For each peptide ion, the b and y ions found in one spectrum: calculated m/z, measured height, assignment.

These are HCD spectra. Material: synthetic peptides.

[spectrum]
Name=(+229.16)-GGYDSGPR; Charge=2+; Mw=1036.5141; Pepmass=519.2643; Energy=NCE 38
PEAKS
416.225	999 [y4]
622.303	889 [b4]
175.119	280 [y1]
766.357	210 [b6]
709.335	110 [b5]
507.276	70 [b3]
272.172	50 [y2]
344.213	40 [b2]

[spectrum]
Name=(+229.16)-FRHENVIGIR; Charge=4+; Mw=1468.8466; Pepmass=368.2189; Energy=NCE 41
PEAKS
345.224	999 [y3]
175.119	829 [y1]
457.246	519 [b5^2+]
400.224	460 [b4^2+]
335.703	280 [b3^2+]
533.340	200 [b2]
458.309	190 [y4]
267.173	180 [b2^2+]
288.203	80 [y2]
377.239	80 [b1]
913.484	60 [b5]
305.166	30 [b5^3+]
224.138	20 [b3^3+]
670.399	20 [b3]
799.441	20 [b4]

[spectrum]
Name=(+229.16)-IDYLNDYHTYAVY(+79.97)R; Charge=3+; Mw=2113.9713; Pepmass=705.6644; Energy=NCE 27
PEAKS
963.498	999 [b6]
852.365	979 [y6]
576.747	859 [y8^2+]
632.314	709 [b8^2+]
751.317	639 [y5]
682.838	589 [b9^2+]
495.216	549 [y7^2+]
1126.562	470 [b7]
588.254	380 [y4]
458.281	200 [b2]
989.424	190 [y7]
175.119	140 [y1]
621.345	140 [b3]
764.370	130 [b10^2+]
799.888	130 [b11^2+]
829.356	120 [y12^2+]
734.429	110 [b4]
418.149	100 [y2]
517.217	100 [y3]
634.261	90 [y9^2+]
849.422	90 [b12^2+]
343.254	80 [b1]
848.472	70 [b5]
970.937	70 [b13^2+]
886.869	60 [y13^2+]